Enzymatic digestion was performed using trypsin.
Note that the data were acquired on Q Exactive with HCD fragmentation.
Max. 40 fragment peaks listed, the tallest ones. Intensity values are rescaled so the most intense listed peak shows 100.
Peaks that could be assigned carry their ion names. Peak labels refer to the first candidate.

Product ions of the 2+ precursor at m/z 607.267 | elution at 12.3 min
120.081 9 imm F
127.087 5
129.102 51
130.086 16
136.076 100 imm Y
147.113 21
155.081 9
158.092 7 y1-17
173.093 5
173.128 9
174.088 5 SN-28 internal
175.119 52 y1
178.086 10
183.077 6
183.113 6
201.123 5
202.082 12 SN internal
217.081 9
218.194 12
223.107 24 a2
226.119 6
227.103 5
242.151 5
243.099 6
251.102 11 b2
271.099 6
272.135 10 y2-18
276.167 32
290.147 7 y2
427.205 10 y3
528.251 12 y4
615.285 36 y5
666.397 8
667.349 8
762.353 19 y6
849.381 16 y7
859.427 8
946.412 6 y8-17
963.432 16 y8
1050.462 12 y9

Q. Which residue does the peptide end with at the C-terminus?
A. R, arginine.

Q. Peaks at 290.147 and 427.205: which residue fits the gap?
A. gap=137.058; residue=histidine (H); residue mass=137.059

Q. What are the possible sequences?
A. YSNSFSTHDR
Reliability: 99%
Other candidates: n/a

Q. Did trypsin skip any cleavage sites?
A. The peptide contains none.

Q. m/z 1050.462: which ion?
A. Ion: y9. m/z: 1050.462. Corresponds to the last 9 residues (SNSFSTHDR), charge 1+.